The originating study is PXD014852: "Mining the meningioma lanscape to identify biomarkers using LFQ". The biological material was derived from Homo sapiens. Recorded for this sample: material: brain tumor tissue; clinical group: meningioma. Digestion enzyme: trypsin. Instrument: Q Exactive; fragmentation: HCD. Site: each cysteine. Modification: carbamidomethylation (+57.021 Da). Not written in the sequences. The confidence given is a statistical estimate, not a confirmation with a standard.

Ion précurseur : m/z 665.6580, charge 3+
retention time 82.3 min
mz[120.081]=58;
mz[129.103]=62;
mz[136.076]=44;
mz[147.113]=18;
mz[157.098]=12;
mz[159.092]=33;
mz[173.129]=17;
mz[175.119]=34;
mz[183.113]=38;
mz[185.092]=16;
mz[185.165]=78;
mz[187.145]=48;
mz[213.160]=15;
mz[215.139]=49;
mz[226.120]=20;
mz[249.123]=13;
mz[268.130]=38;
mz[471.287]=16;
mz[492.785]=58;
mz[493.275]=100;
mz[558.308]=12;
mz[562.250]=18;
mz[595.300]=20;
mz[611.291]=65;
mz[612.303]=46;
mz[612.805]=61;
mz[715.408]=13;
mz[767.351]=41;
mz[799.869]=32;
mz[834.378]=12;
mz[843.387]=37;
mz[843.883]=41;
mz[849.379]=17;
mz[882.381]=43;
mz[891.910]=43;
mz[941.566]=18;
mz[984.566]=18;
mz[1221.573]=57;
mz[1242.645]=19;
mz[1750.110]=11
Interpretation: LVPSTFEPNKDGDFCIR
Conf.: 99%
Not ruled out: none close
Formula: C88H135N23O28S; Precursor error: -2.3 ppm; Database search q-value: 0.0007; Source protein: Calpain-2 catalytic subunit (CAPN2, P17655); Position in protein: 484-500; Species: Homo sapiens; Specificity: one end was not made by the enzyme; Order not shown by the fragments: L1-V2, T5-E7, P8-K10, G12-D13, F14-I16
Fragment matches: Imm-F 120.081; y(1) 175.119; a(2) 185.165; b(2) 213.160; int. PSTFE 562.250; y(4) 595.300; y(10)++ 611.291; y(6) 767.351; y(13)++ 799.869; y(14)-H2O++ 834.378; y(14)++ 843.387; y(14)++ M+1 843.883; y(7) 882.381; y(15)++ 891.910; y(10) 1221.573